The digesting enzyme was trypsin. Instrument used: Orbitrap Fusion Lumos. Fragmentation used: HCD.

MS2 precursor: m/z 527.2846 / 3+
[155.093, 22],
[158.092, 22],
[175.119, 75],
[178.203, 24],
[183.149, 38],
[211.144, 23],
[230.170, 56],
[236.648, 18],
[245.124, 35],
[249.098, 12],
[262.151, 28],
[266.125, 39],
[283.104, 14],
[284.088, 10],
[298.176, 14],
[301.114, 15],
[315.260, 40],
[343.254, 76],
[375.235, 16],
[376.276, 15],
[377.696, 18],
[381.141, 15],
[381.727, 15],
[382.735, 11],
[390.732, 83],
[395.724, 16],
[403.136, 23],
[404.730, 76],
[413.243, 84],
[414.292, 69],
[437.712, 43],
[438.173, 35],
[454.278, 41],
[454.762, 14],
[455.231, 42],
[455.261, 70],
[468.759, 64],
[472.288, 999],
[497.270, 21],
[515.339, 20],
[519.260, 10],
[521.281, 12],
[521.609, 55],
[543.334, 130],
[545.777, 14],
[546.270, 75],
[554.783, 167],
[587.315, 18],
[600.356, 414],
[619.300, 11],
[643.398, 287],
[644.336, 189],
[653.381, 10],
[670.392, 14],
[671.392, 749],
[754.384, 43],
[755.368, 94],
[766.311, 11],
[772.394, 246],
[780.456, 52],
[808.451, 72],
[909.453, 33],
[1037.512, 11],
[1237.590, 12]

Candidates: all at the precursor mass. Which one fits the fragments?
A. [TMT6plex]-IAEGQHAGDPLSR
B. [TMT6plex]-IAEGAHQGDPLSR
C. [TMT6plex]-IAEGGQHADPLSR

Option B: [TMT6plex]-IAEGAHQGDPLSR.

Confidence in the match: almost certain
Fragment assignments: 175.119 -> y1; 262.151 -> y2; 375.235 -> y3; 472.288 -> y4; 236.648 -> y4++; 587.315 -> y5; 644.336 -> y6; 772.394 -> y7; 909.453 -> y8; 455.231 -> y8++; 1037.512 -> y10; 519.260 -> y10++; 1237.590 -> y12; 619.300 -> y12++; 343.254 -> b1; 414.292 -> b2; 543.334 -> b3; 600.356 -> b4; 671.392 -> b5; 808.451 -> b6; 404.730 -> b6++; 468.759 -> b7++; 497.270 -> b8++; 554.783 -> b9++; 158.092 -> y1-NH3; 245.124 -> y2-NH3; 454.278 -> y4-H2O; 455.261 -> y4-NH3; 754.384 -> y7-H2O; 755.368 -> y7-NH3; 377.696 -> y7-H2O++; 653.381 -> b5-H2O; 395.724 -> b6-H2O++; 545.777 -> b9-H2O++; 546.270 -> b9-NH3++; 315.260 -> a1; 515.339 -> a3; 643.398 -> a5; 780.456 -> a6; 521.281 -> precursor-H2O+++; 521.609 -> precursor-NH3+++; 183.149 -> internal PL-CO; 211.144 -> internal PL; 266.125 -> internal HQ; 298.176 -> internal PLS; 301.114 -> internal QGD; 438.173 -> internal HQGD; 230.170 -> intact tag